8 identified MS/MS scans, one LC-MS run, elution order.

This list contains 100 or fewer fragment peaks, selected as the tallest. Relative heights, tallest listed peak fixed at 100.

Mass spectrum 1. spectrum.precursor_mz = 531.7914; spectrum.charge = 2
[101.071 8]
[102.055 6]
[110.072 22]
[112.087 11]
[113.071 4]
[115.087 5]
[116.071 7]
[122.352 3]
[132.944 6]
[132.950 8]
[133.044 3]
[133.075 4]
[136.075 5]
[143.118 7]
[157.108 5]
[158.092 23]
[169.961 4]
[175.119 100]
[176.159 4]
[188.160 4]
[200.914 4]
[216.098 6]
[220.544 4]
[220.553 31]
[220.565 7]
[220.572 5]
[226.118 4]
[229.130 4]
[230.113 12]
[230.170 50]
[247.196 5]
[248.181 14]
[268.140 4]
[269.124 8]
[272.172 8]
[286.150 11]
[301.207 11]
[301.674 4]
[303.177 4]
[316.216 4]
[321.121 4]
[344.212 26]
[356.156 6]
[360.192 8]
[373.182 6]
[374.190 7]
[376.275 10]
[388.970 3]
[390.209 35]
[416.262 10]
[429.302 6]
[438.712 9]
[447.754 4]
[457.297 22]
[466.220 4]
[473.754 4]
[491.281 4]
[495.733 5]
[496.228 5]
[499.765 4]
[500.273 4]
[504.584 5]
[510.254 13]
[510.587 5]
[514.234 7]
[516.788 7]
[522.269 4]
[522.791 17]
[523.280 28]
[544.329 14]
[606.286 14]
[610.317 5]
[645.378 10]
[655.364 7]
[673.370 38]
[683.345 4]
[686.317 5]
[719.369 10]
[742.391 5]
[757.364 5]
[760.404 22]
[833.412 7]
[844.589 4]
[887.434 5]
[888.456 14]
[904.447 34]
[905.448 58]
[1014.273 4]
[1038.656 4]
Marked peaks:
  175.119 y1
  230.170 tag ion
  673.370 b4
  390.209 y3
  523.280 prec-NH3 2+
  344.212 b1
  158.092 y1-NH3
  760.404 b5
  457.297 b2
  522.791 prec-H2O 2+
  606.286 y5
  888.456 b6
  544.329 b3
  286.150 y2-NH3
  112.087 imm R-NH3
  719.369 y6
  645.378 a4
  101.071 imm Q
  360.192 y6 2+
  655.364 b4-H2O
  216.098 int(SQ)
  373.182 y3-NH3
  102.055 imm E
  429.302 a2
  157.108 y1-H2O
  742.391 b5-H2O
  316.216 a1
  303.177 y2
Hits:
1. (tmt)-NLSESQR (confidence 99%)
Modified residues: a TMT 6/10/11-plex tag on the N-terminus | Mass error: +1.3 ppm | Share of listed intensity explained: 52%

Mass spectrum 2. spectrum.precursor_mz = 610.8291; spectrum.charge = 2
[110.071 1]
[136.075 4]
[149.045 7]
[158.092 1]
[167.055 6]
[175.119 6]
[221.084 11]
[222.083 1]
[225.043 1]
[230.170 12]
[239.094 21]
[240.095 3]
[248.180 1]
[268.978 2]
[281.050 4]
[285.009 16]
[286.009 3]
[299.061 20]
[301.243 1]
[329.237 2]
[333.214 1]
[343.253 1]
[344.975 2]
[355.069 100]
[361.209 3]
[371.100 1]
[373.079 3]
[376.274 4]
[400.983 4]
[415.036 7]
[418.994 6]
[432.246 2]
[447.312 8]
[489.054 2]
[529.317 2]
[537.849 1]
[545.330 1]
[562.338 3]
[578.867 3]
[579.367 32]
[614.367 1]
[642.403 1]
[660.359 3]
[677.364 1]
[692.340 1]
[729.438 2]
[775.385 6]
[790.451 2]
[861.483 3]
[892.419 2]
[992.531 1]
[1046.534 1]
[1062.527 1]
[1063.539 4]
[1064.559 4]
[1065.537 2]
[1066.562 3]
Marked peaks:
  230.170 tag ion
  175.119 y1
  329.237 b1
  892.419 y8
  729.438 b5
  529.317 b3
  301.243 a1
  692.340 y6
  158.092 y1-NH3
  1046.534 b8
  642.403 b4
Hits:
1. (tmt)-VAELSMGER (confidence 90%)
Modified residues: a TMT 6/10/11-plex tag on the N-terminus | Mass error: +0.2 ppm | Share of listed intensity explained: 9%

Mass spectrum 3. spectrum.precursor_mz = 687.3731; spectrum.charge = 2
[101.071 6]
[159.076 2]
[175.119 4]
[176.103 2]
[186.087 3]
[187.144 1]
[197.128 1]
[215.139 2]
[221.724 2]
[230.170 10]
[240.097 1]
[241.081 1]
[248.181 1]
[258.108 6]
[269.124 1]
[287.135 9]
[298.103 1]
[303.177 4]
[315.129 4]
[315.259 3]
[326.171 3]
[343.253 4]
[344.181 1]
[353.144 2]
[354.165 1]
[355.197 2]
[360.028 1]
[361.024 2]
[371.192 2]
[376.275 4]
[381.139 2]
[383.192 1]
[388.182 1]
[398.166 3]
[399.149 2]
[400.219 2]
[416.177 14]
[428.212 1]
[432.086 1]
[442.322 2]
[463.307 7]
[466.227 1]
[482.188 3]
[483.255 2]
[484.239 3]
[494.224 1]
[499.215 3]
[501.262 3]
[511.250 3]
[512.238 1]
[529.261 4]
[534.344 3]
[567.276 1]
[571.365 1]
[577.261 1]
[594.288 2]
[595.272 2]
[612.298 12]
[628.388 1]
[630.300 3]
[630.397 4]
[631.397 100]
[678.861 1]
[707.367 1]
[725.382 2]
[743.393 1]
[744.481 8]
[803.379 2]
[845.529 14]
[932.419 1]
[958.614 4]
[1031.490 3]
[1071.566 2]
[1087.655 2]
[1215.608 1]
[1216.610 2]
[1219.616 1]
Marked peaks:
  230.170 tag ion
  101.071 imm Q
  303.177 y2
  343.253 b1
  175.119 y1
  315.259 a1
  1031.490 y8
  803.379 y6
  442.322 b2
  1071.566 b7
  571.365 b3
  628.388 b4
  932.419 y7
  678.861 prec-NH3 2+
Hits:
1. (tmt)-IVEGWQEQR (confidence 90%)
Modified residues: a TMT 6/10/11-plex tag on the N-terminus | Mass error: +1.1 ppm | Share of listed intensity explained: 14%

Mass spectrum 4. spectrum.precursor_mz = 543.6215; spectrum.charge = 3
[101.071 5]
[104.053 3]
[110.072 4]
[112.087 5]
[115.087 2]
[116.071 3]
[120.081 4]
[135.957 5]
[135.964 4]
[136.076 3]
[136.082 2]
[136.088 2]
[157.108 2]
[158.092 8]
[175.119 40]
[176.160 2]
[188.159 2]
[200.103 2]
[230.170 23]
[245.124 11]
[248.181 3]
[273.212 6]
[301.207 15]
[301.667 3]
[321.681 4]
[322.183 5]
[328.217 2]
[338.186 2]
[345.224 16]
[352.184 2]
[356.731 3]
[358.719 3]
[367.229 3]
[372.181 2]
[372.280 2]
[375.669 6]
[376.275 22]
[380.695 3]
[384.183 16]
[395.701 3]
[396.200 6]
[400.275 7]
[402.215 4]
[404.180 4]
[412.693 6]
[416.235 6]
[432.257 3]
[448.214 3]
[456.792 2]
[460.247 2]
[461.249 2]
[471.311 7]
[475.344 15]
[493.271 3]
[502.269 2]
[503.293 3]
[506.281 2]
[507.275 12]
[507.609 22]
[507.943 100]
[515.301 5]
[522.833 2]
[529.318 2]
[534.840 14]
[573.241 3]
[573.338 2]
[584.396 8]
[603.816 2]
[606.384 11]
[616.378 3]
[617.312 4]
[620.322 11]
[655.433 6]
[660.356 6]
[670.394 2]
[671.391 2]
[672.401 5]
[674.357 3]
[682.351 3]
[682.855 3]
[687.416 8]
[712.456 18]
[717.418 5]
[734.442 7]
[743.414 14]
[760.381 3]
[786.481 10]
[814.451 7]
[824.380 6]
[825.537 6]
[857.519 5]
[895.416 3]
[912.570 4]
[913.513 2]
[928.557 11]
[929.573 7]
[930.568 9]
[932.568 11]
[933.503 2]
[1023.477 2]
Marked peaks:
  230.170 tag ion
  376.275 y1
  475.344 y2
  620.322 b3
  606.384 y3
  734.442 y4
  824.380 b5
  101.071 imm Q
  717.418 y4-NH3
  120.081 imm F
  104.053 imm M
  895.416 b6
  760.381 b5-CH4SO
  506.281 b2
  1023.477 b7
Hits:
1. (tmt)-FENM(ox)GAQMVK(tmt) (confidence 90%)
Modified residues: a TMT 6/10/11-plex tag on the N-terminus, oxidation on M4 and a TMT 6/10/11-plex tag on K10 | Mass error: -2.5 ppm | Share of listed intensity explained: 17%
Probable co-eluting peptide: (tmt)-AVAIAGISR [z=2] - y1 175.119, b2 400.275, y4 432.257, b3 471.311, y5 503.293, b4 584.396, y6 616.378, b5 655.433, y7 687.416, b6 712.456, y8 786.481, b7 825.537, b8 912.570

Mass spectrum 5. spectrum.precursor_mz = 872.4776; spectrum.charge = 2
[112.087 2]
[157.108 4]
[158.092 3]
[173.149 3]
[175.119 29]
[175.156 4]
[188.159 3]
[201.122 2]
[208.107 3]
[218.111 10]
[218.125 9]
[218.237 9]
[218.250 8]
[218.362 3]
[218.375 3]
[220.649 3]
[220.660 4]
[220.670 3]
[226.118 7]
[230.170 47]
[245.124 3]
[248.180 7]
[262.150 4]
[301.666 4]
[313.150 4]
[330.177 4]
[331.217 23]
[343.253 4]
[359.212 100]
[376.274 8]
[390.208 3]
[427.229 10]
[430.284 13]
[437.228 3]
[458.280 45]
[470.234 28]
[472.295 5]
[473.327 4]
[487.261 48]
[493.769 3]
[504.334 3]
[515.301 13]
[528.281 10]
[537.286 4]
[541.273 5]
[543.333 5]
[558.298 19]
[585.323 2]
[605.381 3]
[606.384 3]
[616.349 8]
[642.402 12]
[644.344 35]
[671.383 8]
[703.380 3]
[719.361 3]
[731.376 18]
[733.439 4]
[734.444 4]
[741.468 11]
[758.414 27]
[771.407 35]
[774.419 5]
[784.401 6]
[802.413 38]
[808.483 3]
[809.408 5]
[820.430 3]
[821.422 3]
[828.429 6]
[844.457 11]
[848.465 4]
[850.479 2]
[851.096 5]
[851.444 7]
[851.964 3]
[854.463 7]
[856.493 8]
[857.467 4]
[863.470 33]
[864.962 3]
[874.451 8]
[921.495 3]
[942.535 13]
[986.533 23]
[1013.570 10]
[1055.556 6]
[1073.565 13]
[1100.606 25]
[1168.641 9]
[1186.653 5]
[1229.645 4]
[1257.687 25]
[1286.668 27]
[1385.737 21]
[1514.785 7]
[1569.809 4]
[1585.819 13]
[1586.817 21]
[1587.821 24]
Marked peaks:
  359.212 b1
  487.261 y5
  230.170 tag ion
  458.280 b2
  802.413 b6
  644.344 b4
  863.470 prec-H2O 2+
  175.119 y1
  470.234 y5-NH3
  1286.668 y14
  758.414 y8
  1100.606 y12
  1257.687 b11
  331.217 a1
  986.533 b8
  1385.737 y15
  558.298 y6
  731.376 b5
  515.301 b3
  942.535 y10
  430.284 a2
  1073.565 b9
  1013.570 y11
  1168.641 b10-H2O
  616.349 a4
  671.383 y7
  226.118 int(APG)
  784.401 b6-H2O
  1055.556 b9-H2O
  1186.653 b10
  774.419 a6
  541.273 y6-NH3
  262.150 y2
  1229.645 y13
  157.108 y1-H2O
  313.150 int(PGAS)
  245.124 y2-NH3
  390.208 y4
  703.380 a5
  158.092 y1-NH3
  112.087 imm R-NH3
  201.122 int(IS)
Hits:
1. (tmt)-EVGESAAISLAPGASR (confidence 99%)
Modified residues: a TMT 6/10/11-plex tag on the N-terminus | Mass error: +2.3 ppm | Share of listed intensity explained: 68%

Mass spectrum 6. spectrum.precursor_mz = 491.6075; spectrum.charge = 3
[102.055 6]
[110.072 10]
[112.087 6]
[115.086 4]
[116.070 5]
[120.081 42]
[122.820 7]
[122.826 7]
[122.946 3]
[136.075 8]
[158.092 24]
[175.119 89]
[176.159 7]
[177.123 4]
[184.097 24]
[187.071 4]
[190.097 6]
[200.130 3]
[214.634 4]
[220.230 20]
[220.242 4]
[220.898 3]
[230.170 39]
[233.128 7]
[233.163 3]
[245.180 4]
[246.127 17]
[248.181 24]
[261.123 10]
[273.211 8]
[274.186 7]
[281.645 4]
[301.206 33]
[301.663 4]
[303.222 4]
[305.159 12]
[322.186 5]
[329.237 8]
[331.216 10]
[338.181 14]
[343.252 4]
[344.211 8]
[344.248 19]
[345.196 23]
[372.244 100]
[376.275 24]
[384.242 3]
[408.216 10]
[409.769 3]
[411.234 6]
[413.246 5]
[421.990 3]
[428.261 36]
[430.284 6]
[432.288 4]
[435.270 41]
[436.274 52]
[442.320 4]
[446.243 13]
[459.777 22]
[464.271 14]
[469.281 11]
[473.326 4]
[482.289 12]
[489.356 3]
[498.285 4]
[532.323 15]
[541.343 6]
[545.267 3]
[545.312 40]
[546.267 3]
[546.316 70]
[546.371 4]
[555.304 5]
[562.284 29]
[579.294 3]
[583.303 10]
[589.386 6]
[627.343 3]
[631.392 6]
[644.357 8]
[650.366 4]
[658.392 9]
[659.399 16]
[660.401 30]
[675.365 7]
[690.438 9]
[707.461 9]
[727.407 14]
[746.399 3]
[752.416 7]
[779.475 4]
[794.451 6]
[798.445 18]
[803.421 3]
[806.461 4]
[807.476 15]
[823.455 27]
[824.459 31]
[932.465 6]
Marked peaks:
  175.119 y1
  230.170 tag ion
  428.261 y4
  562.284 b3
  158.092 y1-NH3
  798.445 y8
  727.407 y7
  344.211 b1
  274.186 y2
  675.365 b4
  112.087 imm R-NH3
  102.055 imm E
  411.234 y4-NH3
  541.343 y5
  932.465 b7
  498.285 b3-CH4SO
  214.634 y4 2+
  746.399 b5
  803.421 b6
Hits:
1. (tmt)-NM(ox)ALAGELPGVR (confidence 99%)
Modified residues: a TMT 6/10/11-plex tag on the N-terminus and oxidation on M2 | Mass error: -0.9 ppm | Share of listed intensity explained: 23%

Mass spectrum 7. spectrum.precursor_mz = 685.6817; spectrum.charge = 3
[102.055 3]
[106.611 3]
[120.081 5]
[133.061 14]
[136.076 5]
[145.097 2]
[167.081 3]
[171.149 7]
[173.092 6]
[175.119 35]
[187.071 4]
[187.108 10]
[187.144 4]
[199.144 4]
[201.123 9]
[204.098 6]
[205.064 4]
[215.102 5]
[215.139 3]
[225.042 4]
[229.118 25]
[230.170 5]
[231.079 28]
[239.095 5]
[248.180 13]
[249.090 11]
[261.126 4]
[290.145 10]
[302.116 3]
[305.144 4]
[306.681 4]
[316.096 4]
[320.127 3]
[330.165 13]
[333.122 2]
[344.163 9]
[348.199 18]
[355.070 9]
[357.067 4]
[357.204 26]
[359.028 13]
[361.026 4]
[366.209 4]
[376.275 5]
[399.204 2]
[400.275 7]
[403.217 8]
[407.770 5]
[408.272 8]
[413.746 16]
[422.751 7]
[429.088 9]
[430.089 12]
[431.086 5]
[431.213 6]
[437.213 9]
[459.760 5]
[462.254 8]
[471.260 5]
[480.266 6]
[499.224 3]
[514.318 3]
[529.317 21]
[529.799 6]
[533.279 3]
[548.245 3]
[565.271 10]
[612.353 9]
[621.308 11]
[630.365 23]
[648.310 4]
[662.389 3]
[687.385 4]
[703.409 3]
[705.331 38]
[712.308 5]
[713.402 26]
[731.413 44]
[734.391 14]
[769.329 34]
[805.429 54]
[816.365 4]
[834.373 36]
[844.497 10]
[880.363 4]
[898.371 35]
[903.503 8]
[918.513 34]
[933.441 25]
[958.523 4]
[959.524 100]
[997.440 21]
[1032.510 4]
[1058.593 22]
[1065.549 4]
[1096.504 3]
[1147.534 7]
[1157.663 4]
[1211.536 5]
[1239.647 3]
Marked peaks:
  959.524 b7
  731.413 b5
  705.331 y6-CH4SO
  834.373 y7-CH4SO
  898.371 y7
  175.119 y1
  769.329 y6
  713.402 b5-H2O
  933.441 y8-CH4SO
  630.365 b4
  1058.593 b8
  997.440 y8
  529.317 b3
  330.165 int(TLD)
  290.145 y2
  565.271 y4
  844.497 b6
  612.353 b4-H2O
  437.213 y3
  400.275 b2
  1147.534 y10-CH4SO
  431.213 int(TTLD)
  230.170 tag ion
  712.308 y5
  1211.536 y10
  120.081 imm F
  1032.510 y9-CH4SO
  880.363 y7-H2O
  648.310 y5-CH4SO
  1157.663 b9
  1096.504 y9
  102.055 imm E
  548.245 y4-NH3
  499.224 y8 2+
  333.122 int(GM(ox)Q)
Hits:
1. (tmt)-GLETTLDVVEGM(ox)QFDR (confidence 99%)
Modified residues: a TMT 6/10/11-plex tag on the N-terminus and oxidation on M12 | Mass error: +1.9 ppm | Share of listed intensity explained: 52%

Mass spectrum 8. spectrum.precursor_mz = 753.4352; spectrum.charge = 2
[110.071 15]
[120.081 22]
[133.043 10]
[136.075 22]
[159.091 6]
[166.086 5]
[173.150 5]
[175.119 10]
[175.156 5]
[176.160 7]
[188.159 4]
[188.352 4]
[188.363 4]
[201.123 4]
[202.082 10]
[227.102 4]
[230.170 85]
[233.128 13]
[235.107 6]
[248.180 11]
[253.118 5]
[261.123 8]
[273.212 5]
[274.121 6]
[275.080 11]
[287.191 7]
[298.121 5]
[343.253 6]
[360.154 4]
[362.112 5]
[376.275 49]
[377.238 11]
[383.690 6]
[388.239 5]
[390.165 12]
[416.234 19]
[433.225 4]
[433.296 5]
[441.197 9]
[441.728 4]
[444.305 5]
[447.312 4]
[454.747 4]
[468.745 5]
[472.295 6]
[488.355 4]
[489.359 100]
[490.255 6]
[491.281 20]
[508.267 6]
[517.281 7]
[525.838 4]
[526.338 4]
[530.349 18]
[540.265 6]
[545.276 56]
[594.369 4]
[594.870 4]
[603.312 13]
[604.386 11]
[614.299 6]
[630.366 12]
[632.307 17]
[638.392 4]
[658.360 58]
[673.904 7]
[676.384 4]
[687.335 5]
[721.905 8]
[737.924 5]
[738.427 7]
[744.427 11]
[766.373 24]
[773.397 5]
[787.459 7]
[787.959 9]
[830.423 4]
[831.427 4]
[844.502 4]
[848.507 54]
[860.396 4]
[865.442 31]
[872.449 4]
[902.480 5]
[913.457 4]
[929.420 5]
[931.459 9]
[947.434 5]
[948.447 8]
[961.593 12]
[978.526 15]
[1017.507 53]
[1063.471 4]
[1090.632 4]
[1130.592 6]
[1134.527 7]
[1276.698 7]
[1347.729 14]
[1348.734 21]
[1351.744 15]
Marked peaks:
  489.359 y2
  230.170 tag ion
  658.360 b4
  545.276 b3
  848.507 y5
  1017.507 b7
  376.275 y1
  120.081 imm F
  416.234 b2
  630.366 a4
  961.593 y6
  744.427 prec-H2O 2+
  604.386 y3
  517.281 a3
  287.191 b1
  1130.592 b8
  472.295 y6-H2O 2+
  388.239 a2
  902.480 b6
  360.154 int(PFD)
  1090.632 y7
Hits:
1. (tmt)-GEELPFDLK(tmt) (confidence 99%)
Modified residues: a TMT 6/10/11-plex tag on the N-terminus and a TMT 6/10/11-plex tag on K9 | Mass error: +1.0 ppm | Share of listed intensity explained: 48%

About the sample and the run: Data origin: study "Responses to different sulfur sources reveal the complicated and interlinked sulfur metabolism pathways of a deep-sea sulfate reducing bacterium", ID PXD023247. Sampled organism(s): Oceanidesulfovibrio marinus. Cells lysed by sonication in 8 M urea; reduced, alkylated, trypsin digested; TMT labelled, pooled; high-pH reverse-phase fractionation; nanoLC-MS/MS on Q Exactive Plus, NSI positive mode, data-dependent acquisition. Recorded for this sample: run type: fraction series; strain: CS1; material: cells. Proteolytic enzyme: trypsin. Note that the data were acquired on Q Exactive Plus with HCD fragmentation.